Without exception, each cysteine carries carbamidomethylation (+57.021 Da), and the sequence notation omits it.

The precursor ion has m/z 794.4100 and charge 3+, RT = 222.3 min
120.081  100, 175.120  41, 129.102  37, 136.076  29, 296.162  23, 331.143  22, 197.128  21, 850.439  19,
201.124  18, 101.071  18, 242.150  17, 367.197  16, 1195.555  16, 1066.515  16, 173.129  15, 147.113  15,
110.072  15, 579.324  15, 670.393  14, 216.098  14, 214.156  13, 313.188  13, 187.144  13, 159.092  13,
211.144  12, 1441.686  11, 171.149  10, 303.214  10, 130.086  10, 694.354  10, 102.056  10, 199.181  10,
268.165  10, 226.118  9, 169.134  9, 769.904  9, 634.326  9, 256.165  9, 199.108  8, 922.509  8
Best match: QLAALICGLFVESEGVDFEKR
Est. probability: 99%
Alternatives: none in contention
Cleavages seen: 10 of 20
Order taken from the database: Q1-L2, A4-L9, F10-V11, S13-E14, G15-V16, F18-E19
Annotation: 175.120 -> y1, 303.214 -> y2, 579.324 -> y4, 694.354 -> y5, 850.439 -> y7, 1066.515 -> y9, 1195.555 -> y10, 1441.686 -> y12, 242.150 -> b2, 313.188 -> b3, 296.162 -> b3-17, 367.197 -> b4-17, 922.509 -> b9-18, 101.071 -> a1, 214.156 -> a2, 256.165 -> internal LAA, 331.143 -> internal ICG, 102.056 -> immonium E, 120.081 -> immonium F

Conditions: This one is from Homo sapiens. Sample details: material: peripheral blood mononuclear cells; treatment: inflammatory stimulation plus dexamethasone; extract: nuclear proteins; method: Q Exactive LC-MS/MS. Enzyme used for proteolysis: trypsin. MS2 fragmentation method: HCD.